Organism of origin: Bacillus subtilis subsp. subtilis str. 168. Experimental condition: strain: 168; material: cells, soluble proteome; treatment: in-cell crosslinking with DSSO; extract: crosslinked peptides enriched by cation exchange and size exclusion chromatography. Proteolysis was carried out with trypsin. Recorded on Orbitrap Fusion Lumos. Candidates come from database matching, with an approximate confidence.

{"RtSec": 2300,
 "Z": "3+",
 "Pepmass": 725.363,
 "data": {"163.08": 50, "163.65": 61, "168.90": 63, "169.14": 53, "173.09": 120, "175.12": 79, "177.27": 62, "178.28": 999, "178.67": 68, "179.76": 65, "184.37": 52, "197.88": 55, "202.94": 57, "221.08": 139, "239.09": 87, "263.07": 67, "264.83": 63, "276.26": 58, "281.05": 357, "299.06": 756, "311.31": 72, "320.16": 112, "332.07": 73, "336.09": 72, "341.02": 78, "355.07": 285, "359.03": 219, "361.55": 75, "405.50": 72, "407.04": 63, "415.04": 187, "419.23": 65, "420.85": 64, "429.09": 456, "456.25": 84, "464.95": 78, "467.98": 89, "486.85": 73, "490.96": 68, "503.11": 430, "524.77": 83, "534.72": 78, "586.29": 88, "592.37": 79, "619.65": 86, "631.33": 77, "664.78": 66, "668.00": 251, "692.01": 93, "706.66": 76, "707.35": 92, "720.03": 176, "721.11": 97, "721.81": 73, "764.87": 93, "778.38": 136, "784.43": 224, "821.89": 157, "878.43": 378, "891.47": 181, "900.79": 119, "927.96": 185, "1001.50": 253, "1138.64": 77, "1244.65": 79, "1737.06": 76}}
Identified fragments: 173.09 is b2, 175.12 is y1, 320.16 is b3, 419.23 is b4, 524.77 is y9^2, 668.00 is y17^3, 707.35 is y12^2, 764.87 is y13^2, 821.89 is y14^2, 878.43 is y15^2, 927.96 is y16^2, 1001.50 is y17^2
ID: TAFVLNDHEVTSKEEALDR - probable
Modified residues: none; Elemental formula: C93H148N26O34; Theoretical neutral mass: 2173.0651 Da; Observed mass: 2173.067 Da; Residues whose order the peaks leave open: T1-A2, H8-V10, T11-D18